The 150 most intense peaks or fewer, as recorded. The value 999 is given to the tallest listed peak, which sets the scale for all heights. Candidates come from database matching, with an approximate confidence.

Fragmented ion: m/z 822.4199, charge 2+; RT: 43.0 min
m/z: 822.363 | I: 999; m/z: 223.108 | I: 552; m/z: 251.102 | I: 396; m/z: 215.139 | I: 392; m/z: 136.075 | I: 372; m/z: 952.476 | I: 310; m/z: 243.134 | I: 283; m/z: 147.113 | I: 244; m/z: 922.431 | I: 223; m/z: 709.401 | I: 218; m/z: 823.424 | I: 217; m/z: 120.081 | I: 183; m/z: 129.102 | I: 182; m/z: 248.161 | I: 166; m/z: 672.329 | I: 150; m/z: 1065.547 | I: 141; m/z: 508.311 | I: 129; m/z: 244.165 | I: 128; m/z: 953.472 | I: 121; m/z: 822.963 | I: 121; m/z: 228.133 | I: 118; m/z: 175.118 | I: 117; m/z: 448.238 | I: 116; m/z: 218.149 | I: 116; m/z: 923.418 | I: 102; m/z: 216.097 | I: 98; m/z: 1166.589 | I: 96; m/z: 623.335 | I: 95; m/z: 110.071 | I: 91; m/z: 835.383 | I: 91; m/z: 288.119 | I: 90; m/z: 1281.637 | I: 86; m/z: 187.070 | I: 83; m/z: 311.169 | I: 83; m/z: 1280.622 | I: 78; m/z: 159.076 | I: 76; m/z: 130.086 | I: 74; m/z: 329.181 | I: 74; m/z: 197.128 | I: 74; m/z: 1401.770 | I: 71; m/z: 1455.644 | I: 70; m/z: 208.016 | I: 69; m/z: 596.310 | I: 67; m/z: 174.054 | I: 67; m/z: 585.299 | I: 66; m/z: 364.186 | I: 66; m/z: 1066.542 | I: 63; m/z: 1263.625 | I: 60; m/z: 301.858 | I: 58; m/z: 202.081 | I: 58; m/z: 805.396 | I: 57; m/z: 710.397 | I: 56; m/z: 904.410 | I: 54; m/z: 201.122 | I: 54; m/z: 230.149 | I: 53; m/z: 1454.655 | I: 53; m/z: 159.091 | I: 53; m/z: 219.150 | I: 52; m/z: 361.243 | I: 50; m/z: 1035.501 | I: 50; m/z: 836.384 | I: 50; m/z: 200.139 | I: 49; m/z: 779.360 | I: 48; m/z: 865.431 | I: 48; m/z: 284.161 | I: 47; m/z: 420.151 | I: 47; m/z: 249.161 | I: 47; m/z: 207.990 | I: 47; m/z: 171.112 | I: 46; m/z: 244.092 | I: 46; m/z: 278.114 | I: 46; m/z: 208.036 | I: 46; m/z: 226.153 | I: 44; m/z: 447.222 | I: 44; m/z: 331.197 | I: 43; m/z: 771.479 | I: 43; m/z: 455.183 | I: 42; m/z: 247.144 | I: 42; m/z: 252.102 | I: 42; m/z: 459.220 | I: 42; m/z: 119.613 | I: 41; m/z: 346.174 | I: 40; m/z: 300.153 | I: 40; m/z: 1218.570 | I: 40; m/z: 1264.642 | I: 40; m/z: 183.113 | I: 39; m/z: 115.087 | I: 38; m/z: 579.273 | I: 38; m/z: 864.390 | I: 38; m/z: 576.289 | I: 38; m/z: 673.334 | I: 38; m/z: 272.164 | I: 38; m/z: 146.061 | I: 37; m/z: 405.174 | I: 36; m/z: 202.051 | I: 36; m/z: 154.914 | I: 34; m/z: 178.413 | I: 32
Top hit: SYINTLSNQDFITK
Confidence in the match: 99%
Modifications: none
Mass error: +3.0 ppm
Explained intensity: 37%
Bonds covered: 11 of 13
Precursor neutral mass: 1642.825 Da
Residues whose order the peaks leave open: S1-Y2, N8-Q9
Fragment matches:
147.113: y1
248.161: y2
361.243: y3
508.311: y4
623.335: y5
865.431: y7
952.476: y8
1065.547: y9
1166.589: y10
1280.622: y11
251.102: b2
364.186: b3
579.273: b5
129.102: y1-H2O
130.086: y1-NH3
230.149: y2-H2O
1263.625: y11-NH3
346.174: b3-H2O
223.108: a2
311.169: int. INT-H2O
329.181: int. INT
120.081: immonium F
136.075: immonium Y
953.472: y8 iso1
1066.542: y9 iso1

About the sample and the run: The proteins had been digested by trypsin. Instrument: Q Exactive, HCD.